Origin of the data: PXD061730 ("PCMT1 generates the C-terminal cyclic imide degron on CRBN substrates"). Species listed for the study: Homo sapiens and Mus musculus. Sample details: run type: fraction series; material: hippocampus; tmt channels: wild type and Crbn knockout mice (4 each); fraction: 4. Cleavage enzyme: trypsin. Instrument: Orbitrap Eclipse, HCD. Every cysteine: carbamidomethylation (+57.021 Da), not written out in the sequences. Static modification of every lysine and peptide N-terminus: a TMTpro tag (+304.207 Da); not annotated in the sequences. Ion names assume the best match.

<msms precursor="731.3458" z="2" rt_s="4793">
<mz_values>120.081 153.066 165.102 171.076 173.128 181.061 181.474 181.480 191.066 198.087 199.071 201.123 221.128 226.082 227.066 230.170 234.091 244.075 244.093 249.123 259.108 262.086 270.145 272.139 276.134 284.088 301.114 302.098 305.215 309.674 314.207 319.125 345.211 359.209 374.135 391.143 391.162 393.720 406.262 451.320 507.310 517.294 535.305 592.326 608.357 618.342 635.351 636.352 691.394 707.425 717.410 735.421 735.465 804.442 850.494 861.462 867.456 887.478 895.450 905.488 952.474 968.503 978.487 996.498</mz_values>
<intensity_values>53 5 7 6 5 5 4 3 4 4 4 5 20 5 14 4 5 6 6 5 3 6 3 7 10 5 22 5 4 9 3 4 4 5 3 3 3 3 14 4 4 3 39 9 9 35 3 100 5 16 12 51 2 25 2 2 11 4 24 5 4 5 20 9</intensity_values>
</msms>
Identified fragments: 191.066 -> y2; 319.125 -> y3; 406.262 -> b1; 535.305 -> b2; 636.352 -> b3; 735.421 -> b4; 895.450 -> b5; 996.498 -> b6; 301.114 -> y3-H2O; 302.098 -> y3-NH3; 517.294 -> b2-H2O; 618.342 -> b3-H2O; 717.410 -> b4-H2O; 978.487 -> b6-H2O; 507.310 -> a2; 608.357 -> a3; 707.425 -> a4; 867.456 -> a5; 968.503 -> a6; 173.128 -> internal-TV-CO; 201.123 -> internal-TV; 221.128 -> internal-TF-CO; 234.091 -> internal-CT-CO; 244.075 -> internal-CT-H2O; 244.093 -> internal-QD; 249.123 -> internal-TF; 262.086 -> internal-CT; 276.134 -> internal-FQ; 391.162 -> internal-FQD; 120.081 -> imm. F; 305.215 -> tag ion
Proposed peptide: TETVCTFQDG
How sure: very strong, 99%
PTMs: only the fixed ones | Elemental formula: C55[13C]7H97N13[15N]2O23S | Theoretical neutral mass: 1460.6778 Da | Error: -0.5 ppm | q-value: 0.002 | Taxon: Mus musculus | Termini: one end was not made by the enzyme